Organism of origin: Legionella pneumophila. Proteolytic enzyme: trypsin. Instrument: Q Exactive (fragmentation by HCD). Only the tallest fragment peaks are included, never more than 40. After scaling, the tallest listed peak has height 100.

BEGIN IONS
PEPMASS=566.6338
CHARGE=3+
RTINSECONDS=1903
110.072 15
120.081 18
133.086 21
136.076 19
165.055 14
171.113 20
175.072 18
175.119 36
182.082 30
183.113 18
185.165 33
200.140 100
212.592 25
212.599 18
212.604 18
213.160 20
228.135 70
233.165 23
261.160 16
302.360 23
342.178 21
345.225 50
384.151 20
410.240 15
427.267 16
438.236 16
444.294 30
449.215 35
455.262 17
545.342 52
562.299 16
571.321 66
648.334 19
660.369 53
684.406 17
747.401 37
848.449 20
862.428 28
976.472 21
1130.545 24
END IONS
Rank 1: NLGGLIGPNDSDTVAVR
Probability: 99%
PTMs: none; Elemental formula: C71H120N22O26; Calculated monoisotopic mass: 1696.8744 Da; Error: +3.0 ppm; Matched intensity: 54%; Bonds covered: 12 of 16; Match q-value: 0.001; Order not fixed by the main ion series: N1-L2, G7-P8, A15-V16
Ions assigned:
171.113 int LG
175.119 y(1)
200.140 a(2)
228.135 b(2)
342.178 b(4)
345.225 y(3)
384.151 int GPND
427.267 y(4)-NH3
438.236 b(5)-NH3
444.294 y(4)
455.262 b(5)
545.342 y(5)
660.369 y(6)
747.401 y(7)
862.428 y(8)
976.472 y(9)
1130.545 y(11)